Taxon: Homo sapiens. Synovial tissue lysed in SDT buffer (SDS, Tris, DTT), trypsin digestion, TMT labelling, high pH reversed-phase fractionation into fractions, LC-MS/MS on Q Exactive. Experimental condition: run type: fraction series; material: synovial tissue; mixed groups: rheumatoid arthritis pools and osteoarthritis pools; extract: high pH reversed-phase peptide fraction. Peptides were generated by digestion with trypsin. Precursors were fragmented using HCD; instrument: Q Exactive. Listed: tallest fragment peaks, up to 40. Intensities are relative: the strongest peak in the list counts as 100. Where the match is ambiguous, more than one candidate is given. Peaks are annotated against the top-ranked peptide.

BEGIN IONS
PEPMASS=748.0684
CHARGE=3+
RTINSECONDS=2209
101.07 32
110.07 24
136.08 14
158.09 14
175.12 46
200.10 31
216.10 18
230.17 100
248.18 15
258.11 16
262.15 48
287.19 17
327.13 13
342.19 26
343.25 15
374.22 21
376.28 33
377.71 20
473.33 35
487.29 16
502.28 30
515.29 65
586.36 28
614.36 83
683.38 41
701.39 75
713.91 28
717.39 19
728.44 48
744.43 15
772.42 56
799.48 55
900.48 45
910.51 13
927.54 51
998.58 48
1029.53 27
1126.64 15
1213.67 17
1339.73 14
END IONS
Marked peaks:
m/z 175.12: y1
m/z 374.22: y3
m/z 502.28: y4
m/z 728.44: y6
m/z 799.48: y7
m/z 927.54: y8
m/z 998.58: y9
m/z 1126.64: y10
m/z 1213.67: y11
m/z 287.19: b1
m/z 515.29: b3
m/z 614.36: b4
m/z 701.39: b5
m/z 772.42: b6
m/z 900.48: b7
m/z 1029.53: b8
m/z 158.09: y1-NH3
m/z 910.51: y8-NH3
m/z 683.38: b5-H2O
m/z 487.29: a3
m/z 586.36: a4
m/z 744.43: a6
m/z 200.10: internal-AQ
m/z 216.10: internal-SQ
m/z 258.11: internal-QE
m/z 101.07: imm Q
m/z 230.17: tag ion
Assignment: (+229.16)-GPMVSAQESQAQAILQQAR, confident, 99%
Modified residues: a TMT 6/10/11-plex tag on the N-terminus
Molecular formula: C91[13C]4H161N28[15N]O31S
Monoisotopic mass: 2241.1739 Da
Mass error: +4.2 ppm
Cleavages seen: 15 of 18
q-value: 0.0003
Species: Homo sapiens
Observed mass: 2241.183 Da
Residues whose order the peaks leave open: P2-M3, Q17-A18